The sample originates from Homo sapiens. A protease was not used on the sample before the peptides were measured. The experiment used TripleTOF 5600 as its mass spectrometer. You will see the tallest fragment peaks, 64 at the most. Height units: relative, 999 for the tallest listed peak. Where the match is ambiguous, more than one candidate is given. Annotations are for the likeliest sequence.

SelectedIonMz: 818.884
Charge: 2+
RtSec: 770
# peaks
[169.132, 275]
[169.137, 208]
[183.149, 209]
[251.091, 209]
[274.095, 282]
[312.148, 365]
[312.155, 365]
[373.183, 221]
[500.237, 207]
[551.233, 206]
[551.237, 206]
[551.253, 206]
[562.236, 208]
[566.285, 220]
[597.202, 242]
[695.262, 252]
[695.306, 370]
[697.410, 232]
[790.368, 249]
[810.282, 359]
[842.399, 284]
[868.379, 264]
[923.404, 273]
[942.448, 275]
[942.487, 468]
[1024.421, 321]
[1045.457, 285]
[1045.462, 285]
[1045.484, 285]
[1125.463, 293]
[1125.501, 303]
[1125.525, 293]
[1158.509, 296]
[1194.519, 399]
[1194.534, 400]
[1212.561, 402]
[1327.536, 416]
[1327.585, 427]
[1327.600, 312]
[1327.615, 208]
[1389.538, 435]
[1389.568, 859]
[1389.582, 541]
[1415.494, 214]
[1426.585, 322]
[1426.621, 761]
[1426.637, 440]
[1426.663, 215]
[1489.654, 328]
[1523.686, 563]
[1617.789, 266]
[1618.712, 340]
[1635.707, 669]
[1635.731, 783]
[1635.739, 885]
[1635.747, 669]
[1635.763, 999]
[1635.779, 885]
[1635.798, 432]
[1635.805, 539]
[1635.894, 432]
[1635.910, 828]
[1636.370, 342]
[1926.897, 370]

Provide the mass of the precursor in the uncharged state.
From (m/z − 1.00728) × 2 we get 1635.753 Da.

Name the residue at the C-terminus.
Aspartate (D).

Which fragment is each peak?
183.15  a2
312.16  internal PVD
500.24  internal PVDST
551.23  y5
695.31  y7
923.40  y9
942.49  b9
1024.42  y10
1125.50  y11
1194.52  y12-H2O
1212.56  y12
1327.54  y13
1426.62  y14
1523.69  y15

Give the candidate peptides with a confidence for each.
LPVDSTTLDGSKSSDD (confidence 0.99)

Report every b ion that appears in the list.
b9.

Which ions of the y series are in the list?
y5, y7, y9, y10, y11, y12, y13, y14 and y15.